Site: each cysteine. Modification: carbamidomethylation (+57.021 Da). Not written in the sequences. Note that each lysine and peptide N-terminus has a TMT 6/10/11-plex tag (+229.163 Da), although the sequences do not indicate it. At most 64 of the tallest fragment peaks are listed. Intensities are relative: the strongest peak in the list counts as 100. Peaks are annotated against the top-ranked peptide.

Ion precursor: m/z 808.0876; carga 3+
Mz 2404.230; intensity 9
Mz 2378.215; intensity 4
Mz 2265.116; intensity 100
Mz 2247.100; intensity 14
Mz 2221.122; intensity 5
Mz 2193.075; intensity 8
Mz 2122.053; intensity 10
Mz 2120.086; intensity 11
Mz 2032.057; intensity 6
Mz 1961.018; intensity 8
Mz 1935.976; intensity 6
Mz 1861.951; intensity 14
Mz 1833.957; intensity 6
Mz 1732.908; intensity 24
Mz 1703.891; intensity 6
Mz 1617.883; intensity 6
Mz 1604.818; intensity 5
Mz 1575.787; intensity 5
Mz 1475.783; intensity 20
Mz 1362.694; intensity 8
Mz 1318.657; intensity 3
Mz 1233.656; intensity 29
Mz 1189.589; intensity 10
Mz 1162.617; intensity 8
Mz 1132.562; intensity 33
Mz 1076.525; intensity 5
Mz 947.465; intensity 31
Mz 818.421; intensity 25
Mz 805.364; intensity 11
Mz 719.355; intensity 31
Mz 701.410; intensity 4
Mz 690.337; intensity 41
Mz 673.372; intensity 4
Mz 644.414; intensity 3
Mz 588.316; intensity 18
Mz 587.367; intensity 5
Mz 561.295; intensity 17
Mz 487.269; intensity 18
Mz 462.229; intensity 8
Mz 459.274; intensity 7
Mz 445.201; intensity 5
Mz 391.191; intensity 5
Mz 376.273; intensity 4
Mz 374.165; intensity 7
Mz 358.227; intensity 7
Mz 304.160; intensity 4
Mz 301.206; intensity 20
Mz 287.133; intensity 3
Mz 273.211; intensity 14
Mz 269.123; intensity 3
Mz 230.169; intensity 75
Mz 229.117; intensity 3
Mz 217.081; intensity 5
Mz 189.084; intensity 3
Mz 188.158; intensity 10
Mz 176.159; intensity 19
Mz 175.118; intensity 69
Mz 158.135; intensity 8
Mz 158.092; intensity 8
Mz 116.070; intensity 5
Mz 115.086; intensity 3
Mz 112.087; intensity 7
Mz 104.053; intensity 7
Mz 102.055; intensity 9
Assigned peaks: 175.118 [y1], 304.160 [y2], 391.191 [y3], 462.229 [y4], 561.295 [y5], 690.337 [y6], 805.364 [y7], 1162.617 [y8], 1233.656 [y9], 1362.694 [y10], 1475.783 [y11], 1604.818 [y12], 1703.891 [y13], 1935.976 [y15], 2122.053 [y17], 301.206 [b1], 358.227 [b2], 487.269 [b3], 588.316 [b4], 719.355 [b5], 818.421 [b6], 947.465 [b7], 1189.589 [b9], 1617.883 [b11], 1732.908 [b12], 1861.951 [b13], 1961.018 [b14], 2032.057 [b15], 158.092 [y1-NH3], 287.133 [y2-NH3], 374.165 [y3-NH3], 445.201 [y4-NH3], 273.211 [a1], 459.274 [a3], 1833.957 [a13], 189.084 [internal SE-CO], 217.081 [internal SE], 229.117 [internal VE], 673.372 [internal EAKD], 102.055 [imm. E], 104.053 [imm. M], 112.087 [imm. R-NH3], 230.169 [whole tag]
Candidate peptides:
1) AGETMVELEAKDEVASER (prob. 0.99)
Modified residues: only the fixed ones
Monoisotopic mass: 2421.2463 Da
Explained intensity: 71%
Species: Nematostella vectensis
Precursor neutral mass: 2421.241 Da
Order not fixed by the main ion series: none

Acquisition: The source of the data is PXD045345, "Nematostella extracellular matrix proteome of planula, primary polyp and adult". In terms of species, the sample is from Nematostella vectensis. Sample conditions: material: decellularized mesoglea (extracellular matrix). The proteins were cleaved with trypsin. The mass spectrometer used for acquisition was Q Exactive.